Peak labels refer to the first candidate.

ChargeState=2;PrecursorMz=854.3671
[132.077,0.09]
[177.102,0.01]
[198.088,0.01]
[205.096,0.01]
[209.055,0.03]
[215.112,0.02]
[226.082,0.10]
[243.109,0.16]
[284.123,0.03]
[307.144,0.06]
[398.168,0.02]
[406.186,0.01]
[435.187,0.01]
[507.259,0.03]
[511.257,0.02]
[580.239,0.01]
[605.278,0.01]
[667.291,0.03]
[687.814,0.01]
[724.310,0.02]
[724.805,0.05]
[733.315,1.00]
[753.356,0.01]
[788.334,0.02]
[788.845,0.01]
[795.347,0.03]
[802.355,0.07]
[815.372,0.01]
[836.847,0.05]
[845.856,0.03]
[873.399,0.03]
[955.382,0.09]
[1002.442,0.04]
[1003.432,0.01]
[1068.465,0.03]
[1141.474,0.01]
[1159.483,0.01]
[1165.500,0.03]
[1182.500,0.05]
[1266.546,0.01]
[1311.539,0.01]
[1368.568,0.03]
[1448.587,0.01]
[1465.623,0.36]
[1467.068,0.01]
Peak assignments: 307.144 y2, 507.259 y4, 667.291 y5, 795.347 y6, 955.382 y7, 1068.465 y8, 1182.500 y9, 1311.539 y10, 1368.568 y11, 1465.623 y12, 733.315 y12++, 243.109 b2, 753.356 b7, 1448.587 y12-NH3, 724.310 y12-H2O++, 724.805 y12-NH3++, 788.334 y13-H2O++, 226.082 b2-NH3, 215.112 a2, 845.856 precursor-NH3++, 284.123 internal PGE, 398.168 internal PGEN
Candidate: NQPGENLC[+57.0215]QC[+57.0215]SIC[+57.0215]K (99%)
Mods: carbamidomethylation on C8, carbamidomethylation on C10 and carbamidomethylation on C13
Elemental formula: C66H110N22O25S3
Mass error: +1.3 ppm
Share of listed intensity explained: 80%
Stretches of unproven order: N1-Q2, S11-I12, C13-K14

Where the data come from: Fragmentation | HCD. No biological sample was used; the peptides were synthesised.